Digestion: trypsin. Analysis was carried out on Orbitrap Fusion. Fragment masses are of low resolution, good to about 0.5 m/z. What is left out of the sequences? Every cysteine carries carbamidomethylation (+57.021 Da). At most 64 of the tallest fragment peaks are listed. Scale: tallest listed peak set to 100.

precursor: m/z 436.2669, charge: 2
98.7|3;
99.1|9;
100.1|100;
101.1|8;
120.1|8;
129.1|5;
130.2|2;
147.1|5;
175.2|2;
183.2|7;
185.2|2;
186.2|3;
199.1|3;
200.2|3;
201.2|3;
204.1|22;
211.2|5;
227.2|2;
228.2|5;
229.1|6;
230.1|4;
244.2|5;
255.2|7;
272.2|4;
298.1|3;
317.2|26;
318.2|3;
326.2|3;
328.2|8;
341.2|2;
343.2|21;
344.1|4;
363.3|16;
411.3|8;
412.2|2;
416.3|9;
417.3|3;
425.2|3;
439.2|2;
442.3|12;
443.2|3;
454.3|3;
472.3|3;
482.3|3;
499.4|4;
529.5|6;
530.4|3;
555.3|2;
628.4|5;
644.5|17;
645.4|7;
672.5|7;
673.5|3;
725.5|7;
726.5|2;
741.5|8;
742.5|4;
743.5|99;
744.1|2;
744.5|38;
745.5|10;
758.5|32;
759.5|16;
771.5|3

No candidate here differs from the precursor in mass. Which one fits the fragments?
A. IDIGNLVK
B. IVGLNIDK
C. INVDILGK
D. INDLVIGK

Candidate D, INDLVIGK.

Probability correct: 0.99
Explained peaks: 129.1 = y1-H2O+ | 147.1 = y1+ | 186.2 = y2-H2O+ | 204.1 = y2+ | 211.2 = b2-NH3+ | 228.2 = b2+ | 317.2 = y3+ | 326.2 = b3-NH3+ | 343.2 = b3+ | 416.3 = y4+ | 417.3 = y4+ isotope | 439.2 = b4-NH3+ | 529.5 = y5+ | 530.4 = y5+ isotope | 555.3 = b5+ | 644.5 = y6+ | 645.4 = y6+ isotope | 725.5 = b7+ | 726.5 = b7+ isotope | 741.5 = y7-NH3+ | 742.5 = y7-NH3+ isotope | 758.5 = y7+ | 759.5 = y7+ isotope